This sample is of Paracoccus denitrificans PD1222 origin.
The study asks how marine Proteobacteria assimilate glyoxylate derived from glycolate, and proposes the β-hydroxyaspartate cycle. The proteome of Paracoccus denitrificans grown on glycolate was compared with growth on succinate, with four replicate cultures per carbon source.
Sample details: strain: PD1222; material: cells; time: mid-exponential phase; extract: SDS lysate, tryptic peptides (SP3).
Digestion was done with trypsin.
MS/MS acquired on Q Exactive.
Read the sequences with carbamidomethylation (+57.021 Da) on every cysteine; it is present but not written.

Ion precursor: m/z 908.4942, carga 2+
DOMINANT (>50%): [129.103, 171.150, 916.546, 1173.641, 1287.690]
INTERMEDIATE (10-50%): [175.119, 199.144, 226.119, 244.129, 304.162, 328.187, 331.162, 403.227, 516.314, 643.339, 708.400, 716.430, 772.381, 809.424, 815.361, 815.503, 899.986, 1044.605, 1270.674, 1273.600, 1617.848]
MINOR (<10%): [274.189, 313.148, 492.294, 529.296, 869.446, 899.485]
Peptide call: VVSDKNEQTVTVLVER (0.99)
Mods: none | Calculated monoisotopic mass: 1814.9738 Da | Matched intensity: 80% | Bonds covered: 12 of 15 | Order not shown by the fragments: S3-D4, T11-V12
Fragment ions:
171.15	a2
175.12	y1
199.14	b2
244.13	DK internal
304.16	y2
313.15	SDK-H2O internal
331.16	SDK internal
403.23	y3
516.31	y4
529.30	b5
643.34	b6
708.40	y12++
716.43	y6
772.38	b7
809.42	y14++
815.50	y7
899.49	precursor-H2O++
899.99	precursor-NH3++
916.55	y8
1044.61	y9
1173.64	y10
1270.67	y11-NH3
1287.69	y11
1617.85	y14